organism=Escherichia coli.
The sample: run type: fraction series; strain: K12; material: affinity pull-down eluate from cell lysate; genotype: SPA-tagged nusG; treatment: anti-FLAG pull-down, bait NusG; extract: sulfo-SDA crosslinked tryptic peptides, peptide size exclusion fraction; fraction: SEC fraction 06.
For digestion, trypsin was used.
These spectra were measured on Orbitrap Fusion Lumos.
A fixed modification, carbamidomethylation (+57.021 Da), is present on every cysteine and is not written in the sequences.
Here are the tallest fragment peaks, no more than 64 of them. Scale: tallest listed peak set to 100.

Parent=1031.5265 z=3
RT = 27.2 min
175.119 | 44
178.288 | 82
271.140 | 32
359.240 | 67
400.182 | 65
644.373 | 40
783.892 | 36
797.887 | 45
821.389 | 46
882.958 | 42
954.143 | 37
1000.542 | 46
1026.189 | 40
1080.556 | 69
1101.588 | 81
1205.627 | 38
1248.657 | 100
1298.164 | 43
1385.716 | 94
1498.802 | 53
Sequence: AAQEVANHLGTVHHEIHFTVQEGLDAIR
ID confidence: fairly confident
Competing matches: none
PTMs: none; Calculated monoisotopic mass: 3091.5588 Da; Precursor mass error: -0.4 ppm; Share of listed intensity explained: 69%; Bonds covered: 12 of 27; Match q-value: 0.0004; Protein match: Asparagine synthetase B [glutamine-hydrolyzing] (asnB, P22106); Residues: 283-310; Taxon: Escherichia coli; Precursor neutral mass: 3091.558 Da; Order not shown by the fragments: A1-Q3, V5-H8, L9-H13, H14-E15, V20-E22, G23-D25, A26-I27
Peaks accounted for: 1248.657 = y11; 1385.716 = y12; 1101.588 = y10; 359.240 = y3; 400.182 = b4; 1498.802 = y13; 1000.542 = y9; 821.389 = b8; 797.887 = b15(2+); 175.119 = y1; 882.958 = y15(2+); 644.373 = y6; 271.140 = b3